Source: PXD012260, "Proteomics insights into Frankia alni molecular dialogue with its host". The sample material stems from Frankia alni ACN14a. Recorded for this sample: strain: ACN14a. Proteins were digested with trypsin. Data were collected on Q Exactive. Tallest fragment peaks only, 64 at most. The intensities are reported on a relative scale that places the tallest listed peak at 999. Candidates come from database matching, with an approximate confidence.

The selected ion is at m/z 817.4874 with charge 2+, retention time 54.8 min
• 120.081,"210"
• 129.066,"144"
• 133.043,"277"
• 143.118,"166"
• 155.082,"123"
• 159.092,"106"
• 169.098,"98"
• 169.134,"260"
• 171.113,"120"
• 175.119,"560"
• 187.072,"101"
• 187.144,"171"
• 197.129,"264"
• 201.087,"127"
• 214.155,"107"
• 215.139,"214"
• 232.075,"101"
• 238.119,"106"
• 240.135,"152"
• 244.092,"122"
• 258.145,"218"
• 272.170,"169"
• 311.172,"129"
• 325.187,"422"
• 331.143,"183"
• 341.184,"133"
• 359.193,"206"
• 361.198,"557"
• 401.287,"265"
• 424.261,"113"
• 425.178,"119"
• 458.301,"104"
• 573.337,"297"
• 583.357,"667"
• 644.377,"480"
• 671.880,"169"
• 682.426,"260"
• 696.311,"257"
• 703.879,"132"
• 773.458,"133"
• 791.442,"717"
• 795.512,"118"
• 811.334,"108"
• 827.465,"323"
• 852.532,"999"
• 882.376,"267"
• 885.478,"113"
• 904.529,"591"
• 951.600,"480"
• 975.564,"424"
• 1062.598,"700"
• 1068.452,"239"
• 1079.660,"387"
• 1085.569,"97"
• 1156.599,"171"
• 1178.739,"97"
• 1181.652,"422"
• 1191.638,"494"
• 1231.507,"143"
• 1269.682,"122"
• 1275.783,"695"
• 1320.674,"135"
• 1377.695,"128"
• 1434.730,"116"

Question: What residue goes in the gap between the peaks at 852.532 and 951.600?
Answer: Taking the difference yields 99.068, in agreement with valine (V), residue mass 99.068.

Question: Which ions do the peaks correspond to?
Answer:
y1 +R 175.119
y2 +P 272.170
y5 +PLT 583.357
y6 +V 682.426
y7 +I 795.512
y8 +G 852.532
y9 +V 951.600
y10 +Q 1079.660
y12 +PV 1275.783
b3 +SGL 258.145
b4 +T 359.193
b3-H2O 240.135
b4-H2O 341.184
int(PVQ) 325.187

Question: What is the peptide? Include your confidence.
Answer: SGLTPVQVGIVPLTPR (prob. 99%)
Likely also present: GLC[+57.0215]AYWADGYDWR, charge 2, m/z 816.85; its peaks: b2 171.113, b3 331.143, y2 361.198, y5 696.311, y6 811.334, y7 882.376, y8 1068.452